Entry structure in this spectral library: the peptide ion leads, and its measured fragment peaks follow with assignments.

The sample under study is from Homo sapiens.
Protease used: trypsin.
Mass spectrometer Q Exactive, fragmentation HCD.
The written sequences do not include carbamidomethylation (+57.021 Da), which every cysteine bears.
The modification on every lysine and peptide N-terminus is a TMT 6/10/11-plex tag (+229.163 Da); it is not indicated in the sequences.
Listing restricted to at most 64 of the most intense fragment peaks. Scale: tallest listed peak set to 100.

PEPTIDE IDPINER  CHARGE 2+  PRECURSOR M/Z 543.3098
{120.081, 4};{136.076, 6};{158.092, 6} (y1-17)
{169.133, 1};{172.071, 1};{173.149, 1}
{175.119, 29} (y1);{176.160, 2};{183.149, 4} (int PI-28)
{186.153, 2};{188.159, 4};{211.144, 1} (int PI)
{216.098, 1} (int NE-28);{226.083, 1} (int NE-18);{226.118, 1}
{230.170, 52} (cleaved tag);{244.093, 6} (int NE);{248.181, 35}
{250.081, 1};{255.145, 1};{269.124, 1}
{272.172, 2};{293.661, 1};{304.161, 6} (y2)
{315.260, 8} (a1);{325.186, 3} (int PIN);{343.254, 15} (b1)
{365.239, 4};{376.275, 13};{377.238, 2}
{384.152, 2};{386.296, 4};{401.178, 8} (y3-17)
{418.205, 1} (y3);{454.230, 2} (int PINE);{457.279, 4}
{458.234, 1};{458.247, 2};{458.281, 61} (b2)
{478.285, 1};{489.617, 1};{492.804, 1}
{506.282, 5};{511.328, 1};{512.302, 6}
{531.294, 1} (y4);{555.334, 13} (b3);{556.780, 1}
{568.308, 1};{603.329, 1};{611.311, 8} (y5-17)
{628.341, 100} (y5);{640.423, 4} (a4);{668.419, 6} (b4)
{679.653, 1};{743.365, 1} (y6);{782.463, 5} (b5)
{844.299, 1};{883.489, 1};{928.488, 6}
{930.491, 7}
Assignment confidence: near certain

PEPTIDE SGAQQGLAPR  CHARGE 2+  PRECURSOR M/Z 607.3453
{140.082, 10};{149.045, 5};{158.092, 12} (y1-17)
{167.055, 29};{173.150, 3};{175.119, 25} (y1)
{175.156, 4};{188.160, 4};{212.139, 14}
{221.084, 15};{225.043, 63};{227.022, 4}
{230.170, 68} (cleaved tag);{232.140, 10};{239.095, 72}
{248.180, 60};{254.161, 3} (y2-18);{255.145, 54} (y2-17)
{272.171, 21} (y2);{285.010, 3};{287.163, 4}
{289.208, 5} (a1);{295.677, 9};{299.062, 29}
{301.207, 11};{317.202, 5} (b1);{326.182, 12} (y3-17)
{343.208, 5} (y3);{351.193, 5};{359.029, 3}
{374.223, 9} (b2);{379.704, 23};{417.266, 5} (a3)
{429.265, 10};{445.262, 22} (b3);{462.287, 5}
{513.312, 6} (y5);{543.291, 4};{573.319, 26} (b4)
{576.297, 4};{580.825, 4};{590.349, 3}
{598.836, 11} (parent-17^2);{641.372, 9} (y6);{660.304, 10}
{701.379, 18} (b5);{732.615, 4};{741.371, 4} (b6-17)
{753.079, 3};{758.399, 73} (b6);{786.885, 4}
{831.911, 3};{840.468, 5} (y8);{843.490, 17} (a7)
{871.483, 30} (b7);{897.493, 18} (y9);{942.523, 20} (b8)
{984.524, 23};{1038.540, 10};{1041.549, 10}
{1055.556, 46};{1056.561, 100};{1059.568, 43}
{1068.543, 3}
Assignment confidence: near certain